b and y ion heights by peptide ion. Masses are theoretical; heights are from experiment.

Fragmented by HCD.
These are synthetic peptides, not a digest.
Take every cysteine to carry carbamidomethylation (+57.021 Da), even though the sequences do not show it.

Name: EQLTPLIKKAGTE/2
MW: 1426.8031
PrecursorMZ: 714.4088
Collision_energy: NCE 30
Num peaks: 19
148.060 11 y1
249.108 6 y2
258.108 55 b2
371.193 33 b3
472.240 18 b4
478.792 38 y9++
505.262 20 y5
529.316 18 y10++
561.848 1 b10++
585.858 10 y11++
633.357 25 y6
640.882 5 b12++
649.888 3 y12++
682.377 2 b6
746.441 13 y7
859.525 4 y8
956.578 100 y9
1057.625 23 y10
1170.709 12 y11

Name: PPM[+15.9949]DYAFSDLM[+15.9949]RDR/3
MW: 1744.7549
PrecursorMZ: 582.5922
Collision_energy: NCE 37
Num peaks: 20
175.119 100 y1
195.113 11 b2
223.627 5 y3++
290.146 11 y2
342.148 5 b3
353.687 47 y5++
411.200 5 y6++
454.716 4 y7++
457.175 14 b4
528.251 14 y8++
563.769 18 y9++
620.238 7 b5
645.301 42 y10++
691.276 14 b6
702.814 39 y11++
706.366 4 y5
776.332 11 y12++
824.858 5 y13++
838.344 4 b7
1040.403 7 b9

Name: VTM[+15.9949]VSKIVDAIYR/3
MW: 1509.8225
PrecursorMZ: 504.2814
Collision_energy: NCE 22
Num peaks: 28
175.119 2 y1
201.123 23 b2
319.169 3 y5++
331.681 2 b6++
338.182 7 y2
348.159 6 b3
368.703 5 y6++
388.223 5 b7++
425.245 1 y7++
437.757 9 b8++
447.227 4 b4
451.266 8 y3
489.293 2 y8++
495.270 18 b9++
522.303 13 y4
530.789 5 b10++
532.809 16 y9++
534.259 2 b5
582.343 37 y10++
637.330 39 y5
655.860 100 y11++
662.354 5 b6
706.384 39 y12++
736.399 9 y6
775.438 15 b7
849.483 3 y7
874.507 1 b8
1060.571 2 b10

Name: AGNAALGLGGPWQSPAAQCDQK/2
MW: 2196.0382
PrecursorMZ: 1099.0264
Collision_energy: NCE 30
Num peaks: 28
147.113 2 y1
243.109 14 b3
275.171 8 y2
314.146 18 b4
385.183 19 b5
390.198 5 y3
498.267 8 b6
550.229 27 y4
555.289 9 b7
668.373 9 b8
678.288 18 y5
725.394 6 b9
749.325 23 y6
782.416 3 b10
820.362 6 y7
906.939 5 y17++
917.415 100 y8
1004.447 68 y9
1065.548 6 b12
1132.505 12 y10
1193.606 2 b13
1318.584 6 y11
1415.637 31 y12
1472.659 26 y13
1529.680 48 y14
1642.764 7 y15
1699.786 17 y16
1812.870 3 y17

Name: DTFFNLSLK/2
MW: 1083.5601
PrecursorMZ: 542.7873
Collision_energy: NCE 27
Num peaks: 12
147.113 8 y1
217.082 42 b2
260.197 6 y2
347.229 16 y3
364.150 7 b3
434.750 38 y7++
460.313 9 y4
485.274 3 y8++
574.356 46 y5
721.424 100 y6
738.346 1 b6
868.493 96 y7

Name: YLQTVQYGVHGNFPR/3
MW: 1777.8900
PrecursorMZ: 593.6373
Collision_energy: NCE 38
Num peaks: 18
175.119 21 y1
272.172 27 y2
277.155 22 b2
364.185 63 y6++
405.213 3 b3
413.720 4 y7++
419.240 13 y3
442.230 14 y8++
523.762 24 y9++
533.283 15 y4
590.305 100 y5
727.363 98 y6
826.432 20 y7
883.453 91 y8
1046.517 83 y9
1174.575 35 y10
1273.644 12 y11
1374.691 3 y12

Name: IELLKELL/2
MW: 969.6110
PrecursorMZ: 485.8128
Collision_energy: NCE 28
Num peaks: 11
132.102 42 y1
243.134 100 b2
245.186 9 y2
356.218 27 b3
502.324 32 y4
597.397 35 b5
615.408 37 y5
726.440 21 b6
728.492 84 y6
839.524 18 b7
857.534 36 y7

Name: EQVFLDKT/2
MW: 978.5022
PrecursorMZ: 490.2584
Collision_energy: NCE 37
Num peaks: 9
120.066 25 y1
248.160 100 y2
258.108 63 b2
312.174 8 y5++
357.177 8 b3
363.187 90 y3
476.271 59 y4
623.340 65 y5
722.408 22 y6